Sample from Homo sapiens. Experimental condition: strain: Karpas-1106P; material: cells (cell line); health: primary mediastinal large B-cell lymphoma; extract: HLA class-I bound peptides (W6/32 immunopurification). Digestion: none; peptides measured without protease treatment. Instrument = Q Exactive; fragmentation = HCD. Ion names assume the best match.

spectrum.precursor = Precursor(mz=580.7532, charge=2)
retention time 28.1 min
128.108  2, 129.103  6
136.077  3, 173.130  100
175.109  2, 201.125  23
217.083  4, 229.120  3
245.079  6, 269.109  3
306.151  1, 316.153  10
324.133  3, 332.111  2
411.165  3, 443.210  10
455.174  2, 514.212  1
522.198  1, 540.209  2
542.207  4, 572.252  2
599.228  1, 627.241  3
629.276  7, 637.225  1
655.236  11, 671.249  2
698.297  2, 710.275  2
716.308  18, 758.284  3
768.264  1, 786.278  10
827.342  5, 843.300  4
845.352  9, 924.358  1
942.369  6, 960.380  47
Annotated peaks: 173.130 a2; 175.109 y2; 201.125 b2; 217.083 internal ES; 229.120 internal LD; 245.079 internal DE; 269.109 internal HM; 306.151 y3; 316.153 b3; 324.133 internal GEH; 332.111 internal DES; 411.165 internal SGEH; 443.210 y4; 455.174 internal GEHM; 572.252 y5; 629.276 y6; 698.297 y7-H2O; 716.308 y7; 827.342 y8-H2O; 845.352 y8; 942.369 y9-H2O; 960.380 y9
Proposed peptide: SLDESGEHMGV (confident)
Modified residues: none | Formula: C46H73N13O20S | Bond coverage: 8 of 10 | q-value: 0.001 | Species: Homo sapiens